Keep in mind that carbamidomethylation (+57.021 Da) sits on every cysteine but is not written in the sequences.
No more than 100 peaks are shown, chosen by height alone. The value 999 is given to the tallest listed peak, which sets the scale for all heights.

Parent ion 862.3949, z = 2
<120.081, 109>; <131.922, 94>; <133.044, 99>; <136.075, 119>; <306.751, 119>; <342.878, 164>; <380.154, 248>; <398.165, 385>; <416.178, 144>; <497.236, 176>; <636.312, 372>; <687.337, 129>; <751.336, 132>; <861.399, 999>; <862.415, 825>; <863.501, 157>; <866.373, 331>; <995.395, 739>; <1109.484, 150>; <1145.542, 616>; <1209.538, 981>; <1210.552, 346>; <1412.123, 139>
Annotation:
636.312 → y6
751.336 → y7 +N(deam)
866.373 → y8 +D
995.395 → y9 +E
1209.538 → y11 +TL
416.178 → b4
687.337 → y7-CH4SO
1145.542 → y11-CH4SO
398.165 → b4-H2O
497.236 → b5-H2O
1210.552 → y11 isotope
Best hit: EANTVTLEDN(deam)GIGM(ox)SR (prob. 90%)
Modified residues: deamidation on N10 and oxidation on M14
Monoisotopic mass: 1722.7730 Da
Error: +1.3 ppm
Matched intensity: 57%
Bonds covered: 6 of 15
Source protein: Chaperone protein HtpG (htpG, Q9I3C5)
Residues: 75-90
Taxon: Pseudomonas aeruginosa
Neutral mass: 1722.775 Da
Stretches of unproven order: E1-T4, T6-L7, G11-R16

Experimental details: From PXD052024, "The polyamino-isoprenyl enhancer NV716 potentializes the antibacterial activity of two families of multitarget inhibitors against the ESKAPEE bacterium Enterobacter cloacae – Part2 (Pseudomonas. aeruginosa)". The sample was taken from Pseudomonas aeruginosa BWHPSA046. Protease used: trypsin. Source instrument: Q Exactive Plus. Where isotope peaks gave a fragment's charge, it was converted to its singly charged m/z.